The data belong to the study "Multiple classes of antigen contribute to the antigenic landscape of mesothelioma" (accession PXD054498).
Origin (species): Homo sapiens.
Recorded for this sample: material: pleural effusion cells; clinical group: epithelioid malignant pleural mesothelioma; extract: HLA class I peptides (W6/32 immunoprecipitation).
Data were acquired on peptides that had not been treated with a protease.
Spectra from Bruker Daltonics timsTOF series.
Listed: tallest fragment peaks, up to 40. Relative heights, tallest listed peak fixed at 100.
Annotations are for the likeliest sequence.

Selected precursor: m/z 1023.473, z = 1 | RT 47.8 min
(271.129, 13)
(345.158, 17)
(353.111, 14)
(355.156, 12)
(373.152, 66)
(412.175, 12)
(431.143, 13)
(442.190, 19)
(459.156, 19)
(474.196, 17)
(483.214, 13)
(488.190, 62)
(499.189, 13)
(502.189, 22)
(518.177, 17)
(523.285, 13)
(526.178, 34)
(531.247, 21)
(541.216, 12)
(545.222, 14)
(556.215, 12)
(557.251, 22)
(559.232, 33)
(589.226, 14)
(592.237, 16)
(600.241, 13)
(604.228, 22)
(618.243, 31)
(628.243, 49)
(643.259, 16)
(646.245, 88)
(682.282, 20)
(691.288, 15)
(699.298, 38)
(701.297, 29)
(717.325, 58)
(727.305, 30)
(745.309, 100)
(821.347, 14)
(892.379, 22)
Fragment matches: b7 = 745.31; b6 = 646.25; b3 = 373.15; a7 = 717.33; b6-H2O = 628.24; a6 = 618.24; b7-H2O = 727.31; b8 = 892.38; b4 = 502.19; a4 = 474.20; a3 = 345.16; b5 = 589.23
Candidate sequences:
- AWDESGVFI (high, 99%)
PTMs: none; Formula: C48H66N10O15; Observed mass: 1022.466 Da; Residues the ladder does not order: A1-D3